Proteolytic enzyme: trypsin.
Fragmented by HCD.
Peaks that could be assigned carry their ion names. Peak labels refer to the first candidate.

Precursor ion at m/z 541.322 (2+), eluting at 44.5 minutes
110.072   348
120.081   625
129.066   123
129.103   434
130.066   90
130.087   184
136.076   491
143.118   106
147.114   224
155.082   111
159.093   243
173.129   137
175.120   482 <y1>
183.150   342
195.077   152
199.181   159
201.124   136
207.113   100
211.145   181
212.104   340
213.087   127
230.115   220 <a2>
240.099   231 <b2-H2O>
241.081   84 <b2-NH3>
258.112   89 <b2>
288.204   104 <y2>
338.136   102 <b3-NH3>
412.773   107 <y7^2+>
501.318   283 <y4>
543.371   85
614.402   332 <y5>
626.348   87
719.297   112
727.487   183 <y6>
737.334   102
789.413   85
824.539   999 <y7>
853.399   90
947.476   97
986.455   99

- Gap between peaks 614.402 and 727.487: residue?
  The match is leucine or isoleucine (L/I): gap 113.085, residue mass 113.084.

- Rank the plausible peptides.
  QEPLINVLR (almost certain)

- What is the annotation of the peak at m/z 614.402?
  m/z: 614.402 | Ion: y5 | Description: the last 5 residues (INVLR), charge 1+

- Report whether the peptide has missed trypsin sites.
  There are none.

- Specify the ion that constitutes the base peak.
  Assignment for m/z 824.539: y7, i.e. the last 7 residues (PLINVLR), charge 1+.

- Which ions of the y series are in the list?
  y1, y2, y4, y5, y6 and y7.